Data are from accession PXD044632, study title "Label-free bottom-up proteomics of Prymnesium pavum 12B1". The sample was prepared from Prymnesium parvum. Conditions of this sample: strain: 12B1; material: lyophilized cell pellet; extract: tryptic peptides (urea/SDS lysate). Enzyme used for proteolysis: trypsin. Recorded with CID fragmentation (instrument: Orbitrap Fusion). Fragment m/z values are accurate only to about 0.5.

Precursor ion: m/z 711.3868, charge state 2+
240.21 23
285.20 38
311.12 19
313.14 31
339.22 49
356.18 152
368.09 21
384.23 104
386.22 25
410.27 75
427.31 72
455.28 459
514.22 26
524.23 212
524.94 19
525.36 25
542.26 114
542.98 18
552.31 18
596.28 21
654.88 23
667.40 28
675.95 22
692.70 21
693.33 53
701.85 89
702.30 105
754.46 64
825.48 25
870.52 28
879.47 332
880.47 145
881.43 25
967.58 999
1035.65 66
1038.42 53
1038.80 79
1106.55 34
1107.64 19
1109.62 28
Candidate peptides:
1. AAVAAAPPPASELTR (90%)
Calculated monoisotopic mass: 1420.7674 Da | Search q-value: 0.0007 | From protein: pyruvate dehydrogenase (acetyl-transferring) (AB1Y20_009857, A0AB34K396) | Location: 402-416 | Organism: Prymnesium parvum | Order taken from the database: A2-A4, P8-R15
Peaks accounted for: 285.20 (a4); 313.14 (b4); 356.18 (a5); 384.23 (b5); 427.31 (a6); 455.28 (b6); 552.31 (b7); 675.95 (y14²⁺); 702.30 (precursor-H2O²⁺); 870.52 (y8); 967.58 (y9); 1109.62 (y11)